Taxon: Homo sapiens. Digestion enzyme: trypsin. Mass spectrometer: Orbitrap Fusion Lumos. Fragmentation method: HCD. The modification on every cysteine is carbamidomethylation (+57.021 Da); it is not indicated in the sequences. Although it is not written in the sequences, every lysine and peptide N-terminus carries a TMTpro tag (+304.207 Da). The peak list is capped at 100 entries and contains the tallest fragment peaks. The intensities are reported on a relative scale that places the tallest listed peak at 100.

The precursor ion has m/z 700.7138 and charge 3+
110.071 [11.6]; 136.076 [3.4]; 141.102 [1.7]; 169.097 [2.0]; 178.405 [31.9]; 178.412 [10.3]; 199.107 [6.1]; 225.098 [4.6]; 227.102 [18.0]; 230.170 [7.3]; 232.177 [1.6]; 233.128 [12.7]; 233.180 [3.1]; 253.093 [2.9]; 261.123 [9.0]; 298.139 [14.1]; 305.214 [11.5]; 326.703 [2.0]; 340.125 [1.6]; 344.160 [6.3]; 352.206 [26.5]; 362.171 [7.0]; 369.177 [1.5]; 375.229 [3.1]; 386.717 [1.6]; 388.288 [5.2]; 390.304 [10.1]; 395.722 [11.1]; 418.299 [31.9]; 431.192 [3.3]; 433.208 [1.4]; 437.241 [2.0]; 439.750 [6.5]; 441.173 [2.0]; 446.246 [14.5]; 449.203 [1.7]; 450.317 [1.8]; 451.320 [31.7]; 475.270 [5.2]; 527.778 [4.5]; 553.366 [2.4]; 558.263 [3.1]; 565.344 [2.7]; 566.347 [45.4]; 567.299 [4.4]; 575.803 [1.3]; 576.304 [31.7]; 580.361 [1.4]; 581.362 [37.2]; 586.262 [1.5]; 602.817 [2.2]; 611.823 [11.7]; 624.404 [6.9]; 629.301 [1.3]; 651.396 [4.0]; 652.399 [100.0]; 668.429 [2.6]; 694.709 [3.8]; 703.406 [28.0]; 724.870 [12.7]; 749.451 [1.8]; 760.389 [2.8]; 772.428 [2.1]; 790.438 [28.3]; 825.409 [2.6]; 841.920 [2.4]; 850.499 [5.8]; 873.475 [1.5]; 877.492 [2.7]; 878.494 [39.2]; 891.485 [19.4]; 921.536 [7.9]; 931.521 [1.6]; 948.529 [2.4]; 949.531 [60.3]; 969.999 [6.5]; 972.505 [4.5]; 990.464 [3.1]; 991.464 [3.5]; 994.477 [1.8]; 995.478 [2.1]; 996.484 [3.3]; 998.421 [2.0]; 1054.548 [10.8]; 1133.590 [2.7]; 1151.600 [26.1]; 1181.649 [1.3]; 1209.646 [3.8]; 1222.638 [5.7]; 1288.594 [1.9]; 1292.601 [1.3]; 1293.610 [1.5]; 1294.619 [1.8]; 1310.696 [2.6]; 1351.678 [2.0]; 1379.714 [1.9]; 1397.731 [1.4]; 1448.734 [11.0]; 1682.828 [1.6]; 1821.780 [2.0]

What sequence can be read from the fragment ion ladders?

Neutral precursor mass: 2099.120 Da, from m/z 700.7138 at charge 3+.

y series, C-terminal residue first, counted from water plus a proton (19.018):
y1 451.320: +432.302 = K(+304.21)
y2 566.347: +115.027 = D
y3 703.406: +137.059 = H
y4 790.438: +87.032 = S
y5 891.485: +101.047 = T
y6 1054.548: +163.063 = Y
y7 1151.600: +97.052 = P
y8 1222.638: +71.038 = A
y9 1351.678: +129.040 = E
y10 1448.734: +97.056 = P
y12 1682.828: +234.094 = tentatively A + Y, or F + S, or H + P, order unknown
Subtract the last y ion from the whole peptide (MH+): 417.30 = L/I with the terminal +304.21

For the b series, read from the N-terminus and start from a proton (1.007):
b1 418.299: +417.292 = L/I with the terminal +304.21
b2 581.362: +163.063 = Y
b3 652.399: +71.037 = A
b4 749.451: +97.052 = P
b5 878.494: +129.043 = E
b6 949.531: +71.037 = A
b8 1209.646: +260.115 = tentatively L/I + M(+15.99), or P + Y, order unknown
b9 1310.696: +101.050 = T
b10 1397.731: +87.035 = S
Subtracting water and the last b ion from MH+: 684.39 = a gap (residues unknown)

IYAPEAPYTSHDK is the matched peptide, and its calculated mass is 2099.118 Da. The steps do not tell L from I, so the letters chosen there are not shown by the ladders.

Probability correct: 0.99
Fragment matches: 451.32 (y1+ +K); 566.35 (y2+ +D); 703.41 (y3+ +H); 352.21 (y3++); 790.44 (y4+ +S); 395.72 (y4++); 891.49 (y5+ +T); 446.25 (y5++); 1054.55 (y6+ +Y); 527.78 (y6++); 1151.60 (y7+ +P); 576.30 (y7++); 1222.64 (y8+ +A); 611.82 (y8++); 1351.68 (y9+ +E); 1448.73 (y10+ +P); 724.87 (y10++); 760.39 (y11++ +A); 1682.83 (y12+ +Y); 841.92 (y12++); 418.30 (b1+ +I); 581.36 (b2+ +Y); 652.40 (b3+ +A); 749.45 (b4+ +P); 878.49 (b5+ +E); 949.53 (b6+ +A); 1209.65 (b8+ +PY); 1310.70 (b9+ +T); 1397.73 (b10+ +S); 825.41 (b12++ +HD); 772.43 (y4-H2O+); 386.72 (y4-H2O++); 873.48 (y5-H2O+); 437.24 (y5-H2O++); 1133.59 (y7-H2O+); 567.30 (y7-H2O++); 602.82 (y8-H2O++); 931.52 (b6-H2O+); 1379.71 (b10-H2O+); 390.30 (a1+); 553.37 (a2+); 624.40 (a3+); 850.50 (a5+); 921.54 (a6+); 1181.65 (a8+); 694.71 (parent-H2O+++); 141.10 (internal AP-CO); 169.10 (internal AP); 199.11 (internal PE-CO); 225.10 (internal SH); 227.10 (internal PE); 233.13 (internal PY-CO); 253.09 (internal HD); 261.12 (internal PY); 298.14 (internal APE); 340.13 (internal SHD); 344.16 (internal PYT-H2O); 362.17 (internal PYT); 369.18 (internal APEA); 433.21 (internal APYT); 441.17 (internal TSHD); 449.20 (internal PYTS); 586.26 (internal PYTSH); 110.07 (immonium H); 136.08 (immonium Y); 305.21 (tag ion)